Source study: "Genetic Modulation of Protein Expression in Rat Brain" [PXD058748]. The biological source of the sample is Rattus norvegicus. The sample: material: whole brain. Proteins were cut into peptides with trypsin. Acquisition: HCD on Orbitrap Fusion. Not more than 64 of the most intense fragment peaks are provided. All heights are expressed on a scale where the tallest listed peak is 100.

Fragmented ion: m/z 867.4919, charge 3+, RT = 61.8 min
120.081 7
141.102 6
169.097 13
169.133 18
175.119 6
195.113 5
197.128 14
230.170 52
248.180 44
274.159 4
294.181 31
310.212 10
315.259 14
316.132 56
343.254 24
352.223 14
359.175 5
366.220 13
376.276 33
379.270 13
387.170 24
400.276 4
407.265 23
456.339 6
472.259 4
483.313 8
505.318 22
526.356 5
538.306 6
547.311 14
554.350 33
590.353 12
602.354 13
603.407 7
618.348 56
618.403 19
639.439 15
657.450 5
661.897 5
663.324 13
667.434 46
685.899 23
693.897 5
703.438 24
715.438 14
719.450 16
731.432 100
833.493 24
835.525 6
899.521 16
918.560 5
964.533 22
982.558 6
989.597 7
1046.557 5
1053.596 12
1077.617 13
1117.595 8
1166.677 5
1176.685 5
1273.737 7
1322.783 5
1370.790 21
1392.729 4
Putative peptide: (tmt)-IGM(ox)AIPAM(ox)AIPPVIMNTLEK(tmt) - 99%
PTMs: a TMT 6/10/11-plex tag on the N-terminus, oxidation on M3, oxidation on M8 and a TMT 6/10/11-plex tag on K20; Backbone bonds with an ion: 18 of 19; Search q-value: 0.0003; Organism: Rattus norvegicus; Precursor neutral mass: 2599.454 Da; Order not shown by the fragments: P6-A7
Fragment annotation: 141.102 [int PA-28], 169.097 [int PA], 169.133 [int PV-28], 195.113 [int PP], 197.128 [int PV], 230.170 [whole tag], 294.181 [int PPV], 310.212 [int PVI], 315.259 [a1], 316.132 [int PAM(ox)], 343.254 [b1], 359.175 [int IMN], 376.276 [y1], 387.170 [int PAM(ox)A], 400.276 [b2], 407.265 [int IPPV], 483.313 [b3-64], 505.318 [y2], 538.306 [int PPVIM], 547.311 [b3], 554.350 [b4-64], 590.353 [a4], 618.348 [b4], 618.403 [y3], 667.434 [b5-64], 685.899 [y10^2+], 703.438 [a5], 719.450 [y4], 731.432 [b5], 833.493 [y5], 835.525 [b7-64], 899.521 [b7], 964.533 [y6], 982.558 [b8-64], 1046.557 [b8], 1053.596 [b9-64], 1077.617 [y7], 1117.595 [b9], 1166.677 [b10-64], 1176.685 [y8], 1273.737 [y9], 1370.790 [y10]